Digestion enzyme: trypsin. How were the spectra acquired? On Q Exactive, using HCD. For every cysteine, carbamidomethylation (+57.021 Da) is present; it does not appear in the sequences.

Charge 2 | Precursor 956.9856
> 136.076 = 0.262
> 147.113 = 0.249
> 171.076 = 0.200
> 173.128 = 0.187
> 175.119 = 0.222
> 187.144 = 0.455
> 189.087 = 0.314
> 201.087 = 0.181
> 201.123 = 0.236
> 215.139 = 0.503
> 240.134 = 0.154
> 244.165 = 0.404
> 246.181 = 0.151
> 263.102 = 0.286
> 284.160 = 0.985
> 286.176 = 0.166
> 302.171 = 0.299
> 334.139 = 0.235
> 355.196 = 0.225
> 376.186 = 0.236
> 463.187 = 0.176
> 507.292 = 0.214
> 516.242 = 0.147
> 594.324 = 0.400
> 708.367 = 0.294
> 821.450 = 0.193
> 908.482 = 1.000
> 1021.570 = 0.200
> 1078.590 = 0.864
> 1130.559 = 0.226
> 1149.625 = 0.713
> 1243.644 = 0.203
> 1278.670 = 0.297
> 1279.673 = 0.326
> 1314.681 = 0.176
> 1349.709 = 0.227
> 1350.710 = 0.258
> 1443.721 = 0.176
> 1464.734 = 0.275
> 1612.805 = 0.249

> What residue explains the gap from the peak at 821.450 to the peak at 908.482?
Difference 87.032, in line with serine (S) (residue mass 87.032).

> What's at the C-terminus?
K, lysine.

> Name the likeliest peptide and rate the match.
TSIFDAEAGISLNSNFVK (99%)

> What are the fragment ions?
y1 (147.11) | b2-H2O (171.08) | int. SI-CO (173.13) | b2 (189.09) | int. AE (201.09) | int. SI (201.12) | y2 (246.18) | int. FD (263.10) | b3-H2O (284.16) | b3 (302.17) | int. FDA (334.14) | int. IFD (376.19) | y4 (507.29) | y5 (594.32) | y6 (708.37) | y7 (821.45) | y8 (908.48) | y9 (1021.57) | y10 (1078.59) | y11 (1149.63) | y12 (1278.67) | y12 isotope (1279.67) | y13 (1349.71) | y13 isotope (1350.71) | y14 (1464.73)